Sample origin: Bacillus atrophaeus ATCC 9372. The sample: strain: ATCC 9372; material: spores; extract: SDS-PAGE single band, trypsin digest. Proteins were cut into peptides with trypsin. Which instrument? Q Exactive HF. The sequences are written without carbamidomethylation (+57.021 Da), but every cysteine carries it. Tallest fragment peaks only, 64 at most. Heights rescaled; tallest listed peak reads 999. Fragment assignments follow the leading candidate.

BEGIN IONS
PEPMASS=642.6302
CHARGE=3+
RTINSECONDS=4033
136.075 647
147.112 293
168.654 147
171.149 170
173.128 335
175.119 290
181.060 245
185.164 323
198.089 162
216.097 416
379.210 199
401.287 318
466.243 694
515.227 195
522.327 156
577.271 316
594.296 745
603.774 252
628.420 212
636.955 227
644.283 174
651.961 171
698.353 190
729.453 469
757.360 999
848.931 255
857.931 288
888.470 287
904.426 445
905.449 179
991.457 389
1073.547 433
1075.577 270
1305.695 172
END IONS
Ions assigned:
y1 +R: 175.119
y3 +FG: 379.210
y4 +S: 466.243
y5 +Q: 594.296
y6 +Y: 757.360
y7 +F: 904.426
y8 +S: 991.457
b4: 515.227
y5-NH3: 577.271
p-NH3+++: 636.955
int(QS): 216.097
imm Y: 136.075
Potential peptides:
1. NDREKYESFYQSFGR [99%]
Mods: none | Theoretical neutral mass: 1924.8704 Da | Mass error: -0.8 ppm | Matched intensity: 50% | Bonds covered: 8 of 14 | Source protein: Chaperone protein HtpG (htpG, A0ABN3ZK14) | Residues: 371-385 | Protein's organism: Bacillus atrophaeus | Precursor neutral mass: 1924.869 Da | Residues the ladder does not order: N1-E4, K5-E7, F13-G14